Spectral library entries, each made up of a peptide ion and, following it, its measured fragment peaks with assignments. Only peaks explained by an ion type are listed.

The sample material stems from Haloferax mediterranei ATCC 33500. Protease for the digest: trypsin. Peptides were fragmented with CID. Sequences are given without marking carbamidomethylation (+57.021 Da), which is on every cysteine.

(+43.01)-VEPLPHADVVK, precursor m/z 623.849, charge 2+
70.064 : 64.7 = Imm-P
72.080 : 47.2 = Imm-V
86.095 : 30.8 = Imm-L/I
102.055 : 21.0 = Imm-E
115.086 : 50.7 = a1+
143.082 : 91.9 = b1+
147.113 : 16.9 = y1+
229.155 : 14.0 = y2-NH3+
246.184 : 16.6 = y2+
272.125 : 28.5 = b2+
369.178 : 31.9 = b3+
383.215 : 13.0 = y7++
488.288 : 100.0 = y9++
543.804 : 42.8 = y10-H2O++
765.420 : 49.3 = y7+
975.564 : 31.2 = y9+
Assignment confidence: 0.90